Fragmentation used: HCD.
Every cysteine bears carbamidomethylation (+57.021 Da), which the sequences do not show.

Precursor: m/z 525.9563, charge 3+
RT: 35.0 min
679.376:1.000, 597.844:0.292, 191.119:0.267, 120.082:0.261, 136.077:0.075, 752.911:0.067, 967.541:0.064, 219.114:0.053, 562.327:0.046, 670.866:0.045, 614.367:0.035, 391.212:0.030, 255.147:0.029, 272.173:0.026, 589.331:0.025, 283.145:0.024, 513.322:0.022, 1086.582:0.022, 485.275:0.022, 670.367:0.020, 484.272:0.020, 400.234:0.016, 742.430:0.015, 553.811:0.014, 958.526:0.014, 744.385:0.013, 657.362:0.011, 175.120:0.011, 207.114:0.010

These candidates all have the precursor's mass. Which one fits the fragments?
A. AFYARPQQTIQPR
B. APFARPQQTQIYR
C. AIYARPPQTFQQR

A

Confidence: 99%
Assignments: imm. F (120.082) | imm. Y (136.077) | y1 (175.120) | a2 (191.119) | b2 (219.114) | y2-NH3 (255.147) | y2 (272.173) | int YAR (391.212) | y3 (400.234) | y8^2 (484.272) | y4 (513.322) | y9-NH3^2 (553.811) | y9^2 (562.327) | y10-NH3^2 (589.331) | y10^2 (597.844) | y5 (614.367) | y11-H2O^2 (670.367) | y11-NH3^2 (670.866) | y11^2 (679.376) | y6 (742.430) | y12^2 (752.911) | y8 (967.541)